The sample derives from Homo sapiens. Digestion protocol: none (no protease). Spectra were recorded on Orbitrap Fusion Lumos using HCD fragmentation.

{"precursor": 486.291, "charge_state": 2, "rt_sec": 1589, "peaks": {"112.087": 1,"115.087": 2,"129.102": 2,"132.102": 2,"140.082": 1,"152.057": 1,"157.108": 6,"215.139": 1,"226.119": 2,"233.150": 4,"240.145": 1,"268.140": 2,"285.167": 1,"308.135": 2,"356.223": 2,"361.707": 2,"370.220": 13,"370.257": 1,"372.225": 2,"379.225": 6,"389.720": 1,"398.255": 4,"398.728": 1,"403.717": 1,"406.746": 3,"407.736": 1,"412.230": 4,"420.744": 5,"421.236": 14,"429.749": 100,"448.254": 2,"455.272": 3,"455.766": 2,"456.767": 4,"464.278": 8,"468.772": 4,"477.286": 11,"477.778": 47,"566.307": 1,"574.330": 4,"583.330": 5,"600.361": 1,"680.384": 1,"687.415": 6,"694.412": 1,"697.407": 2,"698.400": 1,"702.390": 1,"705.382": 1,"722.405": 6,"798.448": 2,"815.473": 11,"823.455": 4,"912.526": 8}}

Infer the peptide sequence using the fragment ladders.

Precursor record: m/z 486.291 | charge 2+ | neutral mass 970.567 Da.

Reading the y ions from the C-terminus, with water plus a proton (19.018) as the start:
y1 132.102: +113.084 = L/I
y2 233.150: +101.048 = T
y? 574.330: +341.180 = a gap, not read here
y? 687.415: +113.085 = L/I
y? 815.473: +128.058 = Q
From the final y ion to the whole peptide (MH+): 156.10 = R

b ladder, read from the N-terminal end, beginning with a proton (1.007):
b2 285.167: +284.160 = tentatively Q + R, order unknown
b3 398.255: +113.088 = L/I
b4 455.272: +57.017 = G
b5 583.330: +128.058 = Q
How far from the last b ion to MH+ minus water? 370.23 = a gap, not read here

Joining the ladders at b 583.330 and y 233.150: 156.10 = R

Peptide match RQIGQRTI; calc. mass 970.567 Da. The ladders do not distinguish L from I.

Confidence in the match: 0.99
Marked peaks: y1 at 132.102, y2 at 233.150, y5 at 574.330, y6 at 687.415, y7 at 815.473, b2 at 285.167, b3 at 398.255, b4 at 455.272, b5 at 583.330, b6^2 at 370.220, b7^2 at 420.744, y2-H2O at 215.139, y3-NH3 at 372.225, y7-NH3 at 798.448, b2-NH3 at 268.140, b5-NH3 at 566.307, b6-NH3 at 722.405, b6-NH3^2 at 361.707, b7-NH3 at 823.455, b7-NH3^2 at 412.230, a3 at 370.257, parent-H2O^2 at 477.286, parent-NH3^2 at 477.778, immonium R-NH3 at 112.087